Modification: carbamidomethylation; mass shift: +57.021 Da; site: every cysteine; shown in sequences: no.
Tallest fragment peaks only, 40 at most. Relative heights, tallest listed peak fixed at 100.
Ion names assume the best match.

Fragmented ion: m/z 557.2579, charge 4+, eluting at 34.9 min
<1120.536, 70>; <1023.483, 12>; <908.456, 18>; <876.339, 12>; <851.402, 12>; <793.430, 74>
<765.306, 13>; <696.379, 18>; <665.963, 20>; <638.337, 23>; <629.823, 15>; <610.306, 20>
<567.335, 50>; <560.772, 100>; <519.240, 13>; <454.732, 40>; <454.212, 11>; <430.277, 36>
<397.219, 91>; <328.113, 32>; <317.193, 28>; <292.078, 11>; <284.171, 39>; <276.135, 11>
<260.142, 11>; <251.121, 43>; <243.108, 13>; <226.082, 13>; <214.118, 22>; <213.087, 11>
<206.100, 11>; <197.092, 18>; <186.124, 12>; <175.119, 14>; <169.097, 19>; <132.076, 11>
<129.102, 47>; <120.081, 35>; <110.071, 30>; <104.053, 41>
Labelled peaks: y1 at 175.119 | y3 at 317.193 | y4 at 430.277 | y5 at 567.335 | y5^2+ at 284.171 | y6 at 696.379 | y7 at 793.430 | y7^2+ at 397.219 | y8 at 908.456 | y8^2+ at 454.732 | y9 at 1023.483 | y10 at 1120.536 | y10^2+ at 560.772 | y11^2+ at 610.306 | b2 at 214.118 | b2-NH3 at 197.092 | a2 at 186.124 | internal-PD at 213.087 | internal-NQ at 243.108 | internal-MK at 260.142 | internal-MC at 292.078 | internal-PDD at 328.113 | internal-CMKV at 519.240 | immonium M at 104.053 | immonium H at 110.071
Likeliest peptide: VNQDMCMKVPDDPEHLAAR (0.99)
Monoisotopic mass: 2225.0027 Da | Error: -0.1 ppm | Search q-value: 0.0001 | Protein match: Lambda-crystallin homolog (CRYL1, Q9Y2S2) | Neutral mass: 2225.002 Da | Order taken from the database: V1-N2, Q3-K8

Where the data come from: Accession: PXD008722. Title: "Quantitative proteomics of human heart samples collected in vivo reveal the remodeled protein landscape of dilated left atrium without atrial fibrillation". Species of origin: Homo sapiens. Sample conditions: material: right atrium biopsy; clinical group: mitral valve regurgitation; fraction: 3. Protease used: trypsin. Spectra were acquired by HCD fragmentation; the instrument was Q Exactive.